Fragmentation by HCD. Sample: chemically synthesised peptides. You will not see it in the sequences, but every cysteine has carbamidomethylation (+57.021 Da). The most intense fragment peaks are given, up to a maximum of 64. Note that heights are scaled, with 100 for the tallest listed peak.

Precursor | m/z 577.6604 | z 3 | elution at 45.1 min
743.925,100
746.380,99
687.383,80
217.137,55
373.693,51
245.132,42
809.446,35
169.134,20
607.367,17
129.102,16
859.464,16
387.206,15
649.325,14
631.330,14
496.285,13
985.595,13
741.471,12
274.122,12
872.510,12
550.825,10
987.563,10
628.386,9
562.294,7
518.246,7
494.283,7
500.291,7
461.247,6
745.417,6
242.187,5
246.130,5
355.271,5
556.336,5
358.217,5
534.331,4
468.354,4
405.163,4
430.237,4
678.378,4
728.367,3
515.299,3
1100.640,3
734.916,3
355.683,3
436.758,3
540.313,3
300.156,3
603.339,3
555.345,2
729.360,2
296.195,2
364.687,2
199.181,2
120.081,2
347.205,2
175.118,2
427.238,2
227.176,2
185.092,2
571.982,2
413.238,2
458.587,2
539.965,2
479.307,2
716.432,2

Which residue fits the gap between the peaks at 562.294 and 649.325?
The distance between the peaks is 87.031, which fits the residue mass of serine (S), 87.032.

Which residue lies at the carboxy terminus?
Residue: arginine (R).

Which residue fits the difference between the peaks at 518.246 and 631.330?
Gap 113.084: leucine or isoleucine (L/I), residue mass 113.084.

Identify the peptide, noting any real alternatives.
IMICLLKIPSTNATR
Confidence in the match: 99%

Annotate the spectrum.
y13²⁺ at 743.925; y7 at 746.380; y12²⁺ at 687.383; a2 at 217.137; y7²⁺ at 373.693; b2 at 245.132; y14²⁺ at 809.446; y11²⁺ at 607.367; y8 at 859.464; ICL internal at 387.206; y6 at 649.325; b5 at 631.330; y13³⁺ at 496.285; b8 at 985.595; IC internal at 274.122; b7 at 872.510; y10²⁺ at 550.825; y9 at 987.563; y5 at 562.294; b4 at 518.246; y9²⁺ at 494.283; ICLL internal at 500.291; y4 at 461.247; LK internal at 242.187; LLK internal at 355.271; b3 at 358.217; LLKI internal at 468.354; MIC internal at 405.163; y8²⁺ at 430.237; y12-H2O²⁺ at 678.378; y7-H2O at 728.367; CLLK internal at 515.299; y10 at 1100.640; y13-H2O²⁺ at 734.916; b7²⁺ at 436.758; a5 at 603.339; y7-NH3 at 729.360; y7-H2O²⁺ at 364.687; LL-CO internal at 199.181; y3 at 347.205; y1 at 175.118; LL internal at 227.176; PS internal at 185.092; precursor-NH3³⁺ at 571.982; y14³⁺ at 539.965